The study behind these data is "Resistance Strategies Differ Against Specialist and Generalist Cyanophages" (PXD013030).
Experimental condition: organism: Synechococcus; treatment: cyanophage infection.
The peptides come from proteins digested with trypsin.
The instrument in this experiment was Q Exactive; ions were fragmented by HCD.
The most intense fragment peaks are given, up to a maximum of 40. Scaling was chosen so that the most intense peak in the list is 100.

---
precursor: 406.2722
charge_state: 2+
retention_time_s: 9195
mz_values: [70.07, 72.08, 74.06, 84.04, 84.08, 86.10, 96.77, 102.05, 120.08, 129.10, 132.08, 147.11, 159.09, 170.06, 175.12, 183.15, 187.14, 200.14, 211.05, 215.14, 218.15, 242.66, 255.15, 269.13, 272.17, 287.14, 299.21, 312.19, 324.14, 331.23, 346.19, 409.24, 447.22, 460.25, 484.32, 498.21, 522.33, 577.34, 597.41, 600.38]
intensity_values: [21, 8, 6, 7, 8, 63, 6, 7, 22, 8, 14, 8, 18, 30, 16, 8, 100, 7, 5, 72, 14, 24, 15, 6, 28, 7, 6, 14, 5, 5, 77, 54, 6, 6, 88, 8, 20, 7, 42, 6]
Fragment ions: 175.12 -> y1+ +R | 484.32 -> y4+ +PVL | 242.66 -> y4++ | 597.41 -> y5+ +L | 299.21 -> y5++ | 215.14 -> b2+ +TL | 74.06 -> a1+ | 187.14 -> a2+ | 70.07 -> imm(P) | 72.08 -> imm(V) | 86.10 -> imm(L/I)
Assignment: TLLPVLR
Chance of being right: 90%
Modified residues: none | Formula: C38H70N10O9 | Theoretical neutral mass: 810.5327 Da | Bonds covered: 3 of 6 | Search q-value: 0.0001 | Measured neutral mass: 810.530 Da